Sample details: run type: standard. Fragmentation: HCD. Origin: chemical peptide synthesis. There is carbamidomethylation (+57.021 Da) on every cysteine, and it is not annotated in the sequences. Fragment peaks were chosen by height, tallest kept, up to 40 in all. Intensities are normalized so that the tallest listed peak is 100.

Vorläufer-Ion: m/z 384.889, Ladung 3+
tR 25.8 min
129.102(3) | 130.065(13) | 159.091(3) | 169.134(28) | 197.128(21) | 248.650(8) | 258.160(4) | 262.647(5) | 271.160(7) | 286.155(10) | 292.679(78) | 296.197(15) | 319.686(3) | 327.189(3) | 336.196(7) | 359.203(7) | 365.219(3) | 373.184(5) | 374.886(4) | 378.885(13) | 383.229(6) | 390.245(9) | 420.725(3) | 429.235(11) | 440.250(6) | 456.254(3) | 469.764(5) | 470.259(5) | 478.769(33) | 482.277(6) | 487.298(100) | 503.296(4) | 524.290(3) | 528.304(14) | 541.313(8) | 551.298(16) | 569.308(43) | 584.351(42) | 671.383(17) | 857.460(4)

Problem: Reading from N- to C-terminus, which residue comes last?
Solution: Residue: lysine (K).

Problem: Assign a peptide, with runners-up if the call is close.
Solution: PVVWSPPSRK (confidence 99%)

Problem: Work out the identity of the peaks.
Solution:
mz,ion
129.10,y1-H2O
159.09,Imm-W
169.13,a2
197.13,b2
258.16,VW-CO internal
286.16,VW internal
292.68,y5++
296.20,b3
327.19,y6-H2O++
336.20,y6++
373.18,VWS internal
378.89,precursor-H2O+++
390.25,y3
420.73,y7-NH3++
429.24,y7++
469.76,y8-H2O++
470.26,y8-NH3++
478.77,y8++
482.28,b4
487.30,y4
528.30,y9++
541.31,a5
551.30,b5-H2O
569.31,b5
584.35,y5
671.38,y6
857.46,y7